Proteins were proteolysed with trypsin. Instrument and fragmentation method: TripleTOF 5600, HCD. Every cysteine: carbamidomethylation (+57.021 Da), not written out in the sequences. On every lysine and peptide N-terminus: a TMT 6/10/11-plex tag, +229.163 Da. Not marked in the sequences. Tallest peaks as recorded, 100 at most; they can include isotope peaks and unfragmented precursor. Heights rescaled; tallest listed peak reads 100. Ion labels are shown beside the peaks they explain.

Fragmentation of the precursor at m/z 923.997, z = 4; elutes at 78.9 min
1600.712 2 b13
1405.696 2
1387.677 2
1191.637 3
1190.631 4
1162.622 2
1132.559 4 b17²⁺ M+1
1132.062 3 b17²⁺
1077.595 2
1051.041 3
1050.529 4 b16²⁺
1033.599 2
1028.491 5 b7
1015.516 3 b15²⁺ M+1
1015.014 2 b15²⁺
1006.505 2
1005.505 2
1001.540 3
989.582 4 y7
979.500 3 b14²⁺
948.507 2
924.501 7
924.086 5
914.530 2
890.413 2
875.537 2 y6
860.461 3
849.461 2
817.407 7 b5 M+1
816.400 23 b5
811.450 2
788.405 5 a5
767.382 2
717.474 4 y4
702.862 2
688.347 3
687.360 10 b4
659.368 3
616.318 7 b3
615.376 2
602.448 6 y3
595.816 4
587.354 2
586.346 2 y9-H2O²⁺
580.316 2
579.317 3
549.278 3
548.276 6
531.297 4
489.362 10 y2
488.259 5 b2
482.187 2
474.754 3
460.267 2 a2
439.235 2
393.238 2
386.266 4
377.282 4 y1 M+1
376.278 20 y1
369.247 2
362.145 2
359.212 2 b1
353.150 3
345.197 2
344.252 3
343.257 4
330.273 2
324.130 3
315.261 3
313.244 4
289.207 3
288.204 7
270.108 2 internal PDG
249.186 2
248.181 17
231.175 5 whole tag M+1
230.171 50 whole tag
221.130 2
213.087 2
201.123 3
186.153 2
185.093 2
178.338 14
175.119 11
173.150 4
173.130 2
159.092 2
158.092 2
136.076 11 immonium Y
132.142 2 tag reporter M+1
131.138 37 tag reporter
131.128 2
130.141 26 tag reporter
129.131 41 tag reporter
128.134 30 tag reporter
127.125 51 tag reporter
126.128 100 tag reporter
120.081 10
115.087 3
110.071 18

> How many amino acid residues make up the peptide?
It contains 28 residues.

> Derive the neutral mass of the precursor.
Computed: 3691.959 Da. Method: (m/z − 1.00728) × 4.

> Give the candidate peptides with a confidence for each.
EEQAEPDGTEVADKAAYLQSLNSADLLK (firm)

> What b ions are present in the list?
b1, b2, b3, b4, b5, b7, b13, b14, b15, b16 and b17.